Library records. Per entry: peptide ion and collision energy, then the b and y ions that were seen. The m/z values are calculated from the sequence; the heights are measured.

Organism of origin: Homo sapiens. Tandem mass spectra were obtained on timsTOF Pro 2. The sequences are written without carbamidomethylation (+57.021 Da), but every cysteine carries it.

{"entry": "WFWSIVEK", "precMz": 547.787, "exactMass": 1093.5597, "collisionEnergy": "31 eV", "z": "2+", "x": [276.155,334.155,375.224,488.308,575.340,720.350,761.419,908.488], "intensity": [42,100,38,58,43,53,80,46], "ann": ["y2","b2","y3","y4","y5","b5","y6","y7"]}

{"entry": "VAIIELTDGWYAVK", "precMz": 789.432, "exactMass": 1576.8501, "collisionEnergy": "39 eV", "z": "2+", "x": [284.197,397.281,480.282,526.324,639.408,666.361,723.382,838.409,939.457,1052.541,1181.584,1294.668,1407.752,1478.789], "intensity": [100,34,45,36,31,30,40,55,43,67,35,33,34,19], "ann": ["b3","b4","y4","b5","b6","y5","y6","y7","y8","y9","y10","y11","y12","y13"]}

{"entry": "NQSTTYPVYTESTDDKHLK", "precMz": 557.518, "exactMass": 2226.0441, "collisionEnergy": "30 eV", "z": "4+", "x": [243.109,330.141,397.256,428.730,472.246,525.351,532.236,536.767,587.291,640.378,668.823,695.299,718.357,755.405,766.883,848.415,856.452,891.421,943.484,1054.484,1072.527,1173.575,1336.638], "intensity": [79,52,50,54,46,35,54,47,59,35,93,53,82,36,100,46,7,34,58,12,47,36,32], "ann": ["b2","b3","y3","y7(2+)","y8(2+)","y4","b5","y9(2+)","y10(2+)","y5","y11(2+)","b6","y12(2+)","y6","y13(2+)","y14(2+)","y7","b8","y8","b9","y9","y10","y11"]}

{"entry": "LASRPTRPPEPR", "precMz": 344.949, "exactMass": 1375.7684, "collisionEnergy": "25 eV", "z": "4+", "x": [272.172,298.164,376.214,401.214,475.264,498.267,553.309,553.315,595.320], "intensity": [66,72,60,58,100,60,33,51,24], "ann": ["y2","y5(2+)","y6(2+)","y3","y8(2+)","y4","b10(2+)","y9(2+)","y5"]}

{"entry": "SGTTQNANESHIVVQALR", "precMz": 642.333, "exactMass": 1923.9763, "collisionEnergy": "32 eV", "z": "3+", "x": [246.108,468.293,475.215,487.299,511.809,576.330,586.367,620.781,633.352,660.295,668.870,685.436,725.892,789.921,798.520,840.445,919.479,935.578,1022.611], "intensity": [58,42,41,54,57,69,22,65,56,24,67,63,100,61,31,59,39,26,26], "ann": ["b3","y8(2+)","b5","y4","y9(2+)","y10(2+)","y5","b12(2+)","y11(2+)","b7","y12(2+)","y6","y13(2+)","y14(2+)","y7","y15(2+)","y17(2+)","y8","y9"]}

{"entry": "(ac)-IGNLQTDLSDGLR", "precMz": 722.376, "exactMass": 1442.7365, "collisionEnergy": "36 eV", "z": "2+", "x": [213.123,288.203,327.166,345.224,440.250,460.251,547.283,568.309,660.367,669.357,775.394,876.442,1004.501,1117.585], "intensity": [28,25,29,27,49,25,22,41,35,32,35,100,52,9], "ann": ["b2","y2","b3","y3","b4","y4","y5","b5","y6","b6","y7","y8","y9","y10"]}

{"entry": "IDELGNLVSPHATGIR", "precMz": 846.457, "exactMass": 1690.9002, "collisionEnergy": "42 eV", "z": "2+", "x": [229.118,358.161,471.245,517.309,642.309,654.368,751.421,755.393,838.453,854.462,937.521,941.494,1050.605,1164.648,1175.605,1221.670,1246.643], "intensity": [55,53,45,72,8,26,58,38,100,50,34,20,65,41,22,13,27], "ann": ["b2","b3","b4","y5","b6","y6","y7","b7","y8","b8","y9","b9","y10","y11","b11","y12","b12"]}

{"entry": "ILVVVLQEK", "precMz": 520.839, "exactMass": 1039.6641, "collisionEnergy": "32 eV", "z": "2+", "x": [227.175,276.155,326.244,404.214,425.312,517.298,524.381,616.366,715.435,814.503,927.587], "intensity": [72,52,39,39,52,54,48,83,59,100,36], "ann": ["b2","y2","b3","y3","b4","y4","b5","y5","y6","y7","y8"]}

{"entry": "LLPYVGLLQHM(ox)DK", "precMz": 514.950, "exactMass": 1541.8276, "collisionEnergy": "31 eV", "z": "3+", "x": [479.245,528.779,546.234,643.381,658.837,674.293,756.465,787.377,900.461,957.482,1056.551], "intensity": [28,75,100,74,75,54,61,47,79,54,15], "ann": ["y8(2+)","y9(2+)","y4","b6","y11(2+)","y5","b7","y6","y7","y8","y9"]}

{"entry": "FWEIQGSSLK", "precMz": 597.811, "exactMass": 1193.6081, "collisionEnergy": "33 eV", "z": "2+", "x": [334.155,463.198,491.282,576.282,619.341,732.425,848.394,861.468,1047.547], "intensity": [74,44,77,29,19,39,17,100,26], "ann": ["b2","b3","y5","b4","y6","y7","b7","y8","y9"]}

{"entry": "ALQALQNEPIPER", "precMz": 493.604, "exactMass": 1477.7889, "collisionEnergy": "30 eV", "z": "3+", "x": [304.162,313.187,384.224,401.214,497.308,514.298,548.293,611.351,625.367,739.410,740.394,854.437,868.452,982.495], "intensity": [33,67,42,100,25,36,30,100,39,47,46,80,51,30], "ann": ["y2","b3","b4","y3","b5","y4","y9(2+)","y5","b6","b7","y6","y7","b8","y8"]}